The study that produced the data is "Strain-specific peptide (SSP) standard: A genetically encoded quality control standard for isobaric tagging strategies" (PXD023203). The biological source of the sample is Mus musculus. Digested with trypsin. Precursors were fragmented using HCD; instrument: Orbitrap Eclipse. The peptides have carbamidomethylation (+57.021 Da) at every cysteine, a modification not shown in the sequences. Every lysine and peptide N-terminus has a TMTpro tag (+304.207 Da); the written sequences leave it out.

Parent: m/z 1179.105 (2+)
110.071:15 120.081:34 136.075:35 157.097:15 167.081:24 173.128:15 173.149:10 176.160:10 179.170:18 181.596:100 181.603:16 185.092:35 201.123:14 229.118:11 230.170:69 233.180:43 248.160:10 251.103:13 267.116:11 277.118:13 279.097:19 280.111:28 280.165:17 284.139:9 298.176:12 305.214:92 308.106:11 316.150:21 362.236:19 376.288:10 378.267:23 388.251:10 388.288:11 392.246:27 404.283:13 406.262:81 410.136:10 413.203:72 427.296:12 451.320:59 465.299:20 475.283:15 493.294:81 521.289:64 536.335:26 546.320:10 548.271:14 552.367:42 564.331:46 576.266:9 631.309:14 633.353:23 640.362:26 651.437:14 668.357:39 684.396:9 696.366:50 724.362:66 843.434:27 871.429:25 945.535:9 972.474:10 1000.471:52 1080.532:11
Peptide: TSACFEPSLDYMVTK
Est. probability: 0.99
Also possible: none found
Molecular formula: C92[13C]14H167N19[15N]4O32S2
Monoisotopic mass: 2356.1940 Da
Share of listed intensity explained: 54%
Protein: Carbamoyl-phosphate synthase [ammonia], mitochondrial (Cps1, Q8C196)
Neutral mass: 2356.195 Da
Interpreted peaks: [(451.32, "y1"), (552.37, "y2"), (651.44, "y3"), (945.54, "y5"), (406.26, "b1"), (493.29, "b2"), (564.33, "b3"), (724.36, "b4"), (871.43, "b5"), (1000.47, "b6"), (475.28, "b2-H2O"), (546.32, "b3-H2O"), (378.27, "a1"), (465.30, "a2"), (536.34, "a3"), (696.37, "a4"), (843.43, "a5"), (972.47, "a6"), (280.17, "internal PSL-H2O"), (298.18, "internal PSL"), (316.15, "internal SLD"), (410.14, "internal DYM"), (413.20, "internal PSLD"), (576.27, "internal PSLDY"), (120.08, "Imm-F"), (136.08, "Imm-Y"), (305.21, "cleaved tag")]